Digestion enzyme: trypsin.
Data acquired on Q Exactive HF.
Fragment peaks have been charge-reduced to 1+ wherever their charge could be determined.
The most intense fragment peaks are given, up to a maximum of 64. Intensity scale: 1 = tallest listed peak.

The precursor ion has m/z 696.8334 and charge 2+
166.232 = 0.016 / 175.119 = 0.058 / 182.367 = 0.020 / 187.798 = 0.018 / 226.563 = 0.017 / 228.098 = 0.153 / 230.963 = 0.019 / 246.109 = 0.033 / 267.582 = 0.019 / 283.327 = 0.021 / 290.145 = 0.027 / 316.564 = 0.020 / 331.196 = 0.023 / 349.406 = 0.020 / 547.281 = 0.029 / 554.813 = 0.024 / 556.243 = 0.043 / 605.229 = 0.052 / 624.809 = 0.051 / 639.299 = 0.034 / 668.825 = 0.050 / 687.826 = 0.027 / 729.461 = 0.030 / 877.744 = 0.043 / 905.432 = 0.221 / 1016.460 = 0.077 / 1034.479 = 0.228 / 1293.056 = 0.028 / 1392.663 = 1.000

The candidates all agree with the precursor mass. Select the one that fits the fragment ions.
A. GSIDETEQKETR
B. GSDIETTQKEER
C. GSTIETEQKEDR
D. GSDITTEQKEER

(C)
The matched b and y ions number 2 for A, 2 for B, 7 for C and 2 for D.

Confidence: 99%
Marked peaks: y1 (175.119), y2 (290.145), y4 (547.281), y7 (905.432), y8 (1034.479), y10^2 (624.809), b3 (246.109), y8-H2O (1016.460), b3-H2O (228.098), precursor-H2O^2 (687.826), precursor (1392.663)